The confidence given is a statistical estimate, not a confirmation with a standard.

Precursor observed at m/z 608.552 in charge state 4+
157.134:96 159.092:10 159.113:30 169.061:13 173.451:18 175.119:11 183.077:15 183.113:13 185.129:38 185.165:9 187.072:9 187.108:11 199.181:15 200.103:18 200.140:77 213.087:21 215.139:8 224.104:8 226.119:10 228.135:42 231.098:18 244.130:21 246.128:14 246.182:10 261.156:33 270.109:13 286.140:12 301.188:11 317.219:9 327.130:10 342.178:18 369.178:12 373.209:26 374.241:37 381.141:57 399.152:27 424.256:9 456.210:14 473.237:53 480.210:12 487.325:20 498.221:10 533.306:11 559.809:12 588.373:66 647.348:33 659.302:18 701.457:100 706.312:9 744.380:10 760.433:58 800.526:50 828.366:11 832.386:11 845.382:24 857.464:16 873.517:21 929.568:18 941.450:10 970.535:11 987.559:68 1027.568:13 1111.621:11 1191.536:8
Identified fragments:
157.134: a2
159.092: imm. W
185.129: b2
244.130: y2-NH3
261.156: y2
286.140: GDL internal
327.130: PDN internal
399.152: GEPD internal
456.210: y4-NH3
473.237: y4
659.302: y6
832.386: y14(2+)
845.382: y7
Peptide call: AIAQGDLVAMHTHQIWGEPDNK (0.90)
Modifications: none
Chemical formula: C106H163N31O33S
Share of listed intensity explained: 24%
Cleavages seen: 6 of 21
From protein: SnoaL-like polyketide cyclase (HMPREF0397_0535, D5RBF0)
Species: Fusobacterium nucleatum
Precursor neutral mass: 2430.179 Da
Likely interfering peptide: EGTEVITIGGIK [z=2] - b2 187.072, y3 317.219, y4 374.241, y5 487.325, y6 588.373, y7 701.457, y8 800.526, y9 929.568

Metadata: Sample source (organism): Fusobacterium nucleatum subsp. nucleatum ATCC 23726. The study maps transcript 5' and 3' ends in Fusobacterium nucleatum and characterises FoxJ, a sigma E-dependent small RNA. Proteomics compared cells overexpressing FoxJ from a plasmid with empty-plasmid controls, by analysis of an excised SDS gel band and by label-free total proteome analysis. The protein sample was treated with trypsin for digestion. Instrument: Orbitrap Fusion; fragmentation: HCD.